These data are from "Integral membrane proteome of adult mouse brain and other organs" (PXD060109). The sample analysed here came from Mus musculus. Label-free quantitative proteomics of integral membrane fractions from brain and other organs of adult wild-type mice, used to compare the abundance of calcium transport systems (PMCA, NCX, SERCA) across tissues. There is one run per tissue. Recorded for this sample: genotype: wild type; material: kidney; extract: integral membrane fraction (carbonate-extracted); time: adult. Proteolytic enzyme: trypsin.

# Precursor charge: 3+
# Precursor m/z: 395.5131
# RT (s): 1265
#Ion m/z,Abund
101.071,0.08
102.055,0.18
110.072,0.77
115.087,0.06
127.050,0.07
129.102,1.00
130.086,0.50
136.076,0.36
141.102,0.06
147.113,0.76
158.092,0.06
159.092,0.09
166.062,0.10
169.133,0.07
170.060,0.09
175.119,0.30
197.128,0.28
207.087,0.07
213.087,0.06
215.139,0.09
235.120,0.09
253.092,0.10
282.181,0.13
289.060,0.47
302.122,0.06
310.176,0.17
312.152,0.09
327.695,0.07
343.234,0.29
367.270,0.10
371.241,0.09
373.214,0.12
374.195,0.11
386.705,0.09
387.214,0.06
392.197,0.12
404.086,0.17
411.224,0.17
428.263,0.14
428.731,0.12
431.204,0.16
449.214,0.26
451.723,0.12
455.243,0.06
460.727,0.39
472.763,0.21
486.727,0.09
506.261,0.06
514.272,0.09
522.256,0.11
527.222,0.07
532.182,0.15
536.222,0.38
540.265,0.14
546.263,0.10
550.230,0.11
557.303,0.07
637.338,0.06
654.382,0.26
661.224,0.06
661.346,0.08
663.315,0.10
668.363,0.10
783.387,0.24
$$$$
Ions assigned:
147.113,y1 +K
310.176,y2 +Y
411.224,y3 +T
540.265,y4 +E
668.363,y5 +K
783.387,y6 +D
392.197,y6 2+
460.727,y7 2+ +H
536.222,y8 2+ +C(triox)
129.102,y1-H2O
130.086,y1-NH3
522.256,y4-H2O
451.723,y7-H2O 2+
527.222,y8-H2O 2+
404.086,int. C(triox)HD
532.182,int. C(triox)HDK
102.055,immonium E
110.072,immonium H
136.076,immonium Y
Matches: {"LC(triox)HDKETYK": "90%"}
PTMs: trioxidation on C2 | Share of listed intensity explained: 52% | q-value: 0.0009 | Protein: Integral membrane protein 2B (Itm2b, O89051) | Taxon: Mus musculus | Measured neutral mass: 1183.517 Da | Order not fixed by the main ion series: none